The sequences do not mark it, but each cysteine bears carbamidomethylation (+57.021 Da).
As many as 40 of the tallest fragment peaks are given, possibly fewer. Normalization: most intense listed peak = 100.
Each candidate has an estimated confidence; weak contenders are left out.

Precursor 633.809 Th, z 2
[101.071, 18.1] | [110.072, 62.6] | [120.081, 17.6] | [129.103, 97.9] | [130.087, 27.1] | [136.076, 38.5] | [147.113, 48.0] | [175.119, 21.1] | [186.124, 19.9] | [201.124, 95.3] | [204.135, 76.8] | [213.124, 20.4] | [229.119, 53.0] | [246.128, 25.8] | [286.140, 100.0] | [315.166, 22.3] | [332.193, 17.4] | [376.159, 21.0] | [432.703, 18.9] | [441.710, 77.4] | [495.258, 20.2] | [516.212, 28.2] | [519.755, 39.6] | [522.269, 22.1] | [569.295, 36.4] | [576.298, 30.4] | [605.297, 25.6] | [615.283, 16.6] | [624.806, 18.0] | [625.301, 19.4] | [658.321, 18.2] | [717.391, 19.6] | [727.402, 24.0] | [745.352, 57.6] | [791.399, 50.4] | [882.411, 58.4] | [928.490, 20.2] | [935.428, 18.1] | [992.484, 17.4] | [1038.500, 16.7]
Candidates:
* DLGVHSYYQGK - 0.99
Elemental formula: C57H83N15O18 | Species: Ectocarpus siliculosus | Neutral mass: 1265.603 Da | Order not fixed by the main ion series: none
Ions assigned: {"101.071": "immonium Q", "110.072": "immonium H", "129.103": "y1-H2O", "130.087": "y1-NH3", "136.076": "immonium Y", "147.113": "y1", "186.124": "y2-H2O", "201.124": "a2", "204.135": "y2", "229.119": "b2", "286.140": "b3", "315.166": "y3-NH3", "332.193": "y3", "432.703": "y7-H2O++", "441.710": "y7++", "495.258": "y4", "519.755": "y9++", "522.269": "b5", "576.298": "y10++", "624.806": "p-H2O++", "625.301": "p-NH3++", "658.321": "y5", "745.352": "y6", "882.411": "y7", "935.428": "b8", "1038.500": "y9"}

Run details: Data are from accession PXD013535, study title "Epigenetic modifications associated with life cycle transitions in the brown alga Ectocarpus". Sampled organism(s): Ectocarpus siliculosus. Sample details: strain: Ec32; material: histones from isolated nuclei; extract: acid-extracted histones, SDS-PAGE gel band, protease digest. Proteins were proteolysed with trypsin. Fragmentation: HCD; instrument: Q Exactive HF-X.